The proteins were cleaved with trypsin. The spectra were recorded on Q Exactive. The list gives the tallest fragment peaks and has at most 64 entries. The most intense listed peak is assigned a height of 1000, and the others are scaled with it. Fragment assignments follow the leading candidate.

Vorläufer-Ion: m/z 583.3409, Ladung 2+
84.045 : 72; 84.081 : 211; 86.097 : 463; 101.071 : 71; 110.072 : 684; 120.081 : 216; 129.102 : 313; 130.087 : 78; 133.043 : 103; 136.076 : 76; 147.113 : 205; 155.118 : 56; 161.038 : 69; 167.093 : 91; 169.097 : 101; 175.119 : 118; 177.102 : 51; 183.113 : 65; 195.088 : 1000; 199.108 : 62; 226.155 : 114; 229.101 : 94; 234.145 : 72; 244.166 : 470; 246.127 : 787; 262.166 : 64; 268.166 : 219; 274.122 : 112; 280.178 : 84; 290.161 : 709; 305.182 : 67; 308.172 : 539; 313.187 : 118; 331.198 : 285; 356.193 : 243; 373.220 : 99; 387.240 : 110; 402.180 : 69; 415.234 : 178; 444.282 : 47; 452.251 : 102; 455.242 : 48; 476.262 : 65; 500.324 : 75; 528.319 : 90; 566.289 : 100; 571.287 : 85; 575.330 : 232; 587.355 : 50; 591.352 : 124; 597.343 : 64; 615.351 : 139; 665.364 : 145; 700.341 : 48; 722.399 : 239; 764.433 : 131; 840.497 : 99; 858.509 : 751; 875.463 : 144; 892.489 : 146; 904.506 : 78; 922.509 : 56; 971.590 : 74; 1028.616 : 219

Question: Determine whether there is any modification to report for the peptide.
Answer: Nope.

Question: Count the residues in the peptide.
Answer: Residue count: 11.

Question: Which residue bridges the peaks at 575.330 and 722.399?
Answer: The step is 147.069; phenylalanine (F) has residue mass 147.068 and matches it.

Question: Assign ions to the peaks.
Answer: y1 +K = 147.113 | y2 +P = 244.166 | y3 +S = 331.198 | y4 +L = 444.282 | y5 +F = 591.352 | y8 +PAV = 858.509 | y9 +I = 971.590 | y10 +G = 1028.616 | b2 +HG = 195.088 | b3 +I = 308.172 | b5 +PA = 476.262 | b6 +V = 575.330 | b7 +F = 722.399 | b9 +LS = 922.509 | y1-H2O = 129.102 | y1-NH3 = 130.087 | y2-H2O = 226.155 | y3-H2O = 313.187 | y8-H2O = 840.497 | b3-H2O = 290.161 | b9-H2O = 904.506 | a2 = 167.093 | a3 = 280.178 | PA internal = 169.097 | GIP internal = 268.166 | PAVF internal = 415.234 | PAVFL internal = 528.319 | PAVFLS internal = 615.351 | imm K-NH3 = 84.081 | imm L/I = 86.097 | imm H = 110.072 | imm F = 120.081

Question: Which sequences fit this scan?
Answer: {"HGIPAVFLSPK": "almost certain, 99%"}
Probable second peptide in the scan: C[Carbamidomethyl]IQVVNFASK, 2+, precursor 583.31. Ions: y2 = 234.145 | b2 = 274.122 | y3 = 305.182 | b3 = 402.180 | y4 = 452.251 | y6 = 665.364 | y7 = 764.433 | y8 = 892.489